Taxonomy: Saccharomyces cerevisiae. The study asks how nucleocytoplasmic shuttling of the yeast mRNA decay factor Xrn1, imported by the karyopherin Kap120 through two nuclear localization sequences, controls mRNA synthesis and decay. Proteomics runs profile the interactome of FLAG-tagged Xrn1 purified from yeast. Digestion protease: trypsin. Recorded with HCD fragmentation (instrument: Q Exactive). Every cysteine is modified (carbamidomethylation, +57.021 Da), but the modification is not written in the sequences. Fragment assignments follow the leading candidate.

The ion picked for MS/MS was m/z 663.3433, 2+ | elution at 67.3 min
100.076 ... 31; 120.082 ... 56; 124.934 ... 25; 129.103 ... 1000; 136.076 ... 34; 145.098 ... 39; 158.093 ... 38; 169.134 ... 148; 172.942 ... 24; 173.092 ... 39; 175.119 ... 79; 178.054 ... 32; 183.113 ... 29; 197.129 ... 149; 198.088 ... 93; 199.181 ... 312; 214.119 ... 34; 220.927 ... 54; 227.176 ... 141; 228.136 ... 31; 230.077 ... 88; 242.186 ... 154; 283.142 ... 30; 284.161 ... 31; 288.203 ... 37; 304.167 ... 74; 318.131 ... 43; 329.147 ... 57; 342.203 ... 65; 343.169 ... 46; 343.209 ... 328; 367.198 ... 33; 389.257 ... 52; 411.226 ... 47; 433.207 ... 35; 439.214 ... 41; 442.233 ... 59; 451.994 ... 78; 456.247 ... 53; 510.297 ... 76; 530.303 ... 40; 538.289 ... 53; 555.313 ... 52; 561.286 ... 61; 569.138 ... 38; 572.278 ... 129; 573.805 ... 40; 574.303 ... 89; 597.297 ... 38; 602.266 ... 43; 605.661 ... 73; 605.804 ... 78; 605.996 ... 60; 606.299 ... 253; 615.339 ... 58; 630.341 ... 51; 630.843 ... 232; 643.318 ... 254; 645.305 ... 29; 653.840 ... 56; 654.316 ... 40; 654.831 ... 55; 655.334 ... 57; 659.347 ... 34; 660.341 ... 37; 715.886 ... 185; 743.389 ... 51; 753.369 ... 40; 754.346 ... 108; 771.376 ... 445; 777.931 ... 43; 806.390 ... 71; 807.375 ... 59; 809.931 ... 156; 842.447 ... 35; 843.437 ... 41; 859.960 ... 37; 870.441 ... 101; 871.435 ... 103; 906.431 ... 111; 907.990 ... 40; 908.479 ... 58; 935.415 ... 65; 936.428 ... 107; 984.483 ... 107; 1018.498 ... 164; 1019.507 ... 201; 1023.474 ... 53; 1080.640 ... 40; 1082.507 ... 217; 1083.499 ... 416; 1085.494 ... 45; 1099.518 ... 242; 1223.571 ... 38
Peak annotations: y7+ (771.376), y3+ (343.209), a2+ (199.181), y6+ (643.318), y10+ (1099.518), b2+ (227.176), y5+ (572.278), y7-NH3+ (754.346), y9+ (984.483), y8+ (870.441), y1+ (175.119), b3+ (342.203), int. LDNV (442.233), precursor-NH3++ isotope (655.334), int. DNV (329.147), precursor-NH3++ (654.831), b5-NH3+ (538.289), b4+ (456.247), b5+ (555.313), b4-NH3+ (439.214), y7-H2O+ (753.369), y1-NH3+ (158.093)
Candidates: {"LLDNVQANDPAR": 0.99}
Molecular formula: C55H92N18O20
Monoisotopic mass: 1324.6735 Da
Precursor error: -1.1 ppm
Bonds covered: 8 of 11
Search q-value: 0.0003
From protein: Transcription regulatory protein SNF12 (SNF12, P53628)
Location: 164-175
Stretches of unproven order: N8-D9, P10-A11
Further peaks fit a co-eluting peptide: IKFEM(+15.99)EQNLR, 2+, precursor 662.34. Ions: b2+ (242.186), y2+ (288.203), b3+ (389.257), y4+ (530.303), y5+ (659.347), y6+ (806.390)